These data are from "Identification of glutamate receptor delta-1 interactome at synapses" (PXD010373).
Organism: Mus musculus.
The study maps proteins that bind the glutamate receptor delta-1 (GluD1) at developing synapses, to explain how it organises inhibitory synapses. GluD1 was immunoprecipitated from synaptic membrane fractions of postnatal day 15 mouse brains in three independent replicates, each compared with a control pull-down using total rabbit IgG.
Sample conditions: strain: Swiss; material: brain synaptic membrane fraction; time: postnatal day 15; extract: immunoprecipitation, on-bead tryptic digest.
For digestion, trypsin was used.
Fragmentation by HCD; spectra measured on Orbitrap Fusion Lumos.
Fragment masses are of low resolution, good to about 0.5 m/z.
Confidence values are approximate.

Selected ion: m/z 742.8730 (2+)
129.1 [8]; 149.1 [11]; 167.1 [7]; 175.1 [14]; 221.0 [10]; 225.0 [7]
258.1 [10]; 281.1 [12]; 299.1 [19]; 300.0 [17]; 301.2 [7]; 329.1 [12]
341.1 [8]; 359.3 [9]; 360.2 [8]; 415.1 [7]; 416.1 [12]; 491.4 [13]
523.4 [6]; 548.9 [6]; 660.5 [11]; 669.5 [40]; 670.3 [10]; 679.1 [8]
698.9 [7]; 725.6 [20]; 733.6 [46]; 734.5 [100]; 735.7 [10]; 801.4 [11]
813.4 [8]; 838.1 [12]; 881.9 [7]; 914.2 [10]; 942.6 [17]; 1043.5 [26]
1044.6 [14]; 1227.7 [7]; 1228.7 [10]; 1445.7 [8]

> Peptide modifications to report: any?
Nope.

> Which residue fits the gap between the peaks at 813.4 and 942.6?
The gap comes to 129.2. The residue that fits is glutamate (E), residue mass 129.0.

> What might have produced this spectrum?
QEALTEFEAYKR [very strong]

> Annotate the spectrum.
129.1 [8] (n/a); 149.1 [11] (n/a); 167.1 [7] (n/a); 175.1 [14] (y1); 221.0 [10] (n/a); 225.0 [7] (n/a)
258.1 [10] (b2); 281.1 [12] (n/a); 299.1 [19] (n/a); 300.0 [17] (n/a); 301.2 [7] (n/a); 329.1 [12] (b3)
341.1 [8] (n/a); 359.3 [9] (n/a); 360.2 [8] (n/a); 415.1 [7] (n/a); 416.1 [12] (n/a); 491.4 [13] (n/a)
523.4 [6] (n/a); 548.9 [6] (n/a); 660.5 [11] (n/a); 669.5 [40] (n/a); 670.3 [10] (n/a); 679.1 [8] (y11++)
698.9 [7] (n/a); 725.6 [20] (n/a); 733.6 [46] (parent-H2O++); 734.5 [100] (n/a); 735.7 [10] (n/a); 801.4 [11] (b7-H2O)
813.4 [8] (y6); 838.1 [12] (n/a); 881.9 [7] (n/a); 914.2 [10] (n/a); 942.6 [17] (y7); 1043.5 [26] (y8)
1044.6 [14] (y8 isotope); 1227.7 [7] (y10); 1228.7 [10] (n/a); 1445.7 [8] (n/a)

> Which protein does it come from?
Family with sequence similarity 184, member A (Fam184a, E9PW83), residues 126 to 137.

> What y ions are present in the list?
y1, y6, y7, y8, y10 and y11.

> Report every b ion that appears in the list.
b2 and b3.

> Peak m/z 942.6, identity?
It is y7 at m/z 942.6: the last 7 residues (EFEAYKR), charge 1+.